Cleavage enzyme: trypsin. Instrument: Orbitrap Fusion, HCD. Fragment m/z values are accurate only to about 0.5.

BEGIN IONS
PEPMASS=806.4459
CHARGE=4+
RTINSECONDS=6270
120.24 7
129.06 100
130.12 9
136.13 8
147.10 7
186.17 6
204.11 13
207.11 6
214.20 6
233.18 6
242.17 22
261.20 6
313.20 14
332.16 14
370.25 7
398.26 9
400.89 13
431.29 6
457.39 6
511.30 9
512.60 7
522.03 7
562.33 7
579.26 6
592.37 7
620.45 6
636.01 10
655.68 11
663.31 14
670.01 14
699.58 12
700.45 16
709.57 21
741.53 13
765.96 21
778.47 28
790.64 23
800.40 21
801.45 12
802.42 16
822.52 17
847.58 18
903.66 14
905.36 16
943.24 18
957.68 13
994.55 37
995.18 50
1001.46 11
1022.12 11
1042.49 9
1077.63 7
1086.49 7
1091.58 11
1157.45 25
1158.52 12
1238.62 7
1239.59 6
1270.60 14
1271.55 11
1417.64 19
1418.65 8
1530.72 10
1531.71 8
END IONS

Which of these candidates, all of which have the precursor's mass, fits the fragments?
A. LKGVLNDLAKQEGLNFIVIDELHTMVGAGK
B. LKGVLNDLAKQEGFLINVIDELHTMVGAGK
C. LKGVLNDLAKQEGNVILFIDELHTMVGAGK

C = LKGVLNDLAKQEGNVILFIDELHTMVGAGK. Matches (b and y ions) = 28 for A, 27 for B and 33 for C.

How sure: 0.99
Peak identities: 129.06 y1-H2O; 994.55 y28^3+; 1157.45 y11; 790.64 b15^2+; 242.17 b2; 709.57 y13^2+; 800.40 y8; 765.96 y14^2+; 1417.64 y13; 822.52 y15^2+; 332.16 y4; 1270.60 y12; 663.31 y7; 903.66 b17^2+; 313.20 b6^2+; 957.68 y18^2+; 400.89 y8^2+; 204.11 y2; 801.45 y8 isotope; 1158.52 y11 isotope; 655.68 b12^2+; 1022.12 y19^2+; 1091.58 b20^2+; 1271.55 y12 isotope; 636.01 y12^2+; 1530.72 y14; 398.26 b4; 511.30 b5; 1042.49 y10; 1418.65 y13 isotope; 1531.71 y14 isotope; 370.25 a4; 562.33 y6; 120.24 imm F; 147.10 y1; 1086.49 y20^2+; 457.39 y9^2+; 431.29 y5; 579.26 y11^2+; 214.20 a2; 186.17 y2-H2O